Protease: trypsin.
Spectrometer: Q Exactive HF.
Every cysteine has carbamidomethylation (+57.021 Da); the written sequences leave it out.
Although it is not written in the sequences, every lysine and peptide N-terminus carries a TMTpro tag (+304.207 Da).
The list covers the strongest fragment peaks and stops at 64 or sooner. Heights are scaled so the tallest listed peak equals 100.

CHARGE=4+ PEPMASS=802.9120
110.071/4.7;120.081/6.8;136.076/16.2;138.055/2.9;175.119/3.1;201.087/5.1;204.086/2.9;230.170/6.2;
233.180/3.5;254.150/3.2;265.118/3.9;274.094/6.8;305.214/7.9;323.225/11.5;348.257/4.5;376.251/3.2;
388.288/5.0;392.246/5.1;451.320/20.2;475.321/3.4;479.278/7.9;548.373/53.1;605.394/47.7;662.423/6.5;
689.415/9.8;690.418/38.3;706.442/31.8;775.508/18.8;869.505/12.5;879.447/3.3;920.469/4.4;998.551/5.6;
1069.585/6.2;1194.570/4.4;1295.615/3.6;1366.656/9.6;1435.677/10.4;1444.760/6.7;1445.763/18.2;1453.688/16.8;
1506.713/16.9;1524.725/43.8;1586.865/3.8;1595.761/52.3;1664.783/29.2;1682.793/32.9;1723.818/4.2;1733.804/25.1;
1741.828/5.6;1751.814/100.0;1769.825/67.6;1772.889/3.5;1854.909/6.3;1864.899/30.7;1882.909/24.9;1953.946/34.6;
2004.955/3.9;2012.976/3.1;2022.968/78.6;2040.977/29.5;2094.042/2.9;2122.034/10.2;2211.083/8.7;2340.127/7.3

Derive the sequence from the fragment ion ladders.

Converting the precursor at m/z 802.9120 (4+) to neutral mass gives 3207.619 Da.

y ladder from the C-terminus, baseline water + proton = 19.018:
y1 451.320: +432.302 = K(+304.21)
y2 548.373: +97.053 = P
y3 605.394: +57.021 = G
y4 706.442: +101.048 = T
y5 869.505: +163.063 = Y
y6 998.551: +129.046 = E
y7 1069.585: +71.034 = A
From the last y ion up to MH+: 2139.04 = an unresolved gap

b series read N-terminus first; origin at a proton (1.007):
b1 392.246: +391.239 = S with the terminal +304.21
b? 879.447: +487.201 = an unresolved gap
b? 1194.570: +315.123 = tentatively E + W, order unknown
b? 1295.615: +101.045 = T
b? 1366.656: +71.041 = A
b? 1453.688: +87.032 = S
b? 1524.725: +71.037 = A
b? 1595.761: +71.036 = A
b? 1682.793: +87.032 = S
b? 1769.825: +87.032 = S
b? 1882.909: +113.084 = L/I
b? 1953.946: +71.037 = A
b? 2040.977: +87.031 = S
b? 2211.083: +170.106 = tentatively A + V, or G + L/I, order unknown
b? 2340.127: +129.044 = E

Between the cleavages of b 2040.977 and y 1069.585, by the precursor mass: 99.07 = V

The steps fix S[487.201 Da][315.123 Da]TASAASSLASVAEYTGPK, where a mass stands for residues that they leave open. Mass does not tell L from I, so L stands for either.

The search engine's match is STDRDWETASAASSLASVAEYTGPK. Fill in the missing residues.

TDRD accounts for the 487.201 gap (calc. 487.203).
WE accounts for the 315.123 gap (calc. 315.122).
The whole peptide comes to 3207.618 Da, against 3207.619 measured.

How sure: high
Fragment annotation:
136.076	imm Y
201.087	int(AE)
265.118	int(YT)
305.214	intact tag
392.246	b1
451.320	y1
548.373	y2
605.394	y3
689.415	y4-NH3
706.442	y4
869.505	y5
879.447	b5
998.551	y6
1069.585	y7
1194.570	b7
1295.615	b8
1366.656	b9
1435.677	b10-H2O
1453.688	b10
1506.713	b11-H2O
1524.725	b11
1595.761	b12
1664.783	b13-H2O
1682.793	b13
1741.828	a14
1751.814	b14-H2O
1769.825	b14
1854.909	a15
1864.899	b15-H2O
1882.909	b15
1953.946	b16
2012.976	a17
2022.968	b17-H2O
2040.977	b17
2122.034	b18-H2O
2211.083	b19
2340.127	b20